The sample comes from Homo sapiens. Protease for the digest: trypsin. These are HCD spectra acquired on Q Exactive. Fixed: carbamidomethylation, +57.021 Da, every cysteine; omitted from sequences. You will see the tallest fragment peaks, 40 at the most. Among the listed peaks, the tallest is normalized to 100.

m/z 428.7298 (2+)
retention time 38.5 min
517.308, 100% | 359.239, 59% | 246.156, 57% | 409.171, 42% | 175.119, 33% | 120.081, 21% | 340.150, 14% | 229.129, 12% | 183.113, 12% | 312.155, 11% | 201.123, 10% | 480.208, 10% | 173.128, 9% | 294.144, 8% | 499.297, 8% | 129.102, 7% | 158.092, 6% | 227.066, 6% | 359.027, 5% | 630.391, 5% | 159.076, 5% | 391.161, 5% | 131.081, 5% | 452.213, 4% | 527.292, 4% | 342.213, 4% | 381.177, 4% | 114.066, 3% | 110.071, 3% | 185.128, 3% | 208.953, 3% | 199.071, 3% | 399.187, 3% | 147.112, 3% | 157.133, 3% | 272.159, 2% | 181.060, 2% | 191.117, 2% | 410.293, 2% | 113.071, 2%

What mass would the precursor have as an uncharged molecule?
With 1.00728 as the proton mass, (m/z − 1.00728) × 2 = 855.445 Da.

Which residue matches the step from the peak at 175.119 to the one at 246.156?
Observed 71.037, residue mass 71.037, matched to alanine (A).

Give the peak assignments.
175.119	y1
246.156	y2
359.239	y3
517.308	y5
630.391	y6
227.066	b2
340.150	b3
158.092	y1-NH3
229.129	y2-NH3
342.213	y3-NH3
499.297	y5-H2O
409.171	b4-H2O
480.208	b5-H2O
199.071	a2
312.155	a3
131.081	int(SA-CO)
157.133	int(AI-CO)
159.076	int(SA)
173.128	int(LS-CO)
183.113	int(LS-H2O)
185.128	int(AI)
201.123	int(LS)
272.159	int(LSA)

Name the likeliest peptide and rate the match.
1) (pyro)-QDLSAIAR: 99%

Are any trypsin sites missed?
None.

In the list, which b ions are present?
b2 and b3.